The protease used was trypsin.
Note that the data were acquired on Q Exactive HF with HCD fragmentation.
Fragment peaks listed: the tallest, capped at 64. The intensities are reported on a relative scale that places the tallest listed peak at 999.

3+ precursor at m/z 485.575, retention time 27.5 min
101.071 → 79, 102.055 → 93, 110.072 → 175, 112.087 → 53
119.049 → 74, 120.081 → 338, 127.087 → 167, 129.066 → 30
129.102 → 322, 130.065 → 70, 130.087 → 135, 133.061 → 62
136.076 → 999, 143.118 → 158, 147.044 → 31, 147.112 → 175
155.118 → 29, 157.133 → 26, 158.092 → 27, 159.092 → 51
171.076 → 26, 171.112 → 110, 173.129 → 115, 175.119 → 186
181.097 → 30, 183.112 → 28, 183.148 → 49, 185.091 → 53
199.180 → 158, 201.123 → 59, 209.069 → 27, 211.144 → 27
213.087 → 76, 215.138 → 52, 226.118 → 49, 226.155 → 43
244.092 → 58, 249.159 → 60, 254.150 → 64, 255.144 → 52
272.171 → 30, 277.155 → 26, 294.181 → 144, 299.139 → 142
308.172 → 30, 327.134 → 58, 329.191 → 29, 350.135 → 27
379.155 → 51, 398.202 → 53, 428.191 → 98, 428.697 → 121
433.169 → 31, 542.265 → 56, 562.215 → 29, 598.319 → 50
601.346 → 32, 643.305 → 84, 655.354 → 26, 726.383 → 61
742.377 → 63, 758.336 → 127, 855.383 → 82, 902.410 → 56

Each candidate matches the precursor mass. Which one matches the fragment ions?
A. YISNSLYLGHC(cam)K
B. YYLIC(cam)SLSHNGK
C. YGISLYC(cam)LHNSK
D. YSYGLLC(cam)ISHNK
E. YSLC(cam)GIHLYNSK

YYLIC(cam)SLSHNGK, labeled B.

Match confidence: 99%
Assigned peaks:
110.072 → imm(H)
129.102 → y1-H2O
130.087 → y1-NH3
136.076 → imm(Y)
147.112 → y1
299.139 → a2
327.134 → b2
542.265 → y5
655.354 → y6
742.377 → y7
902.410 → y8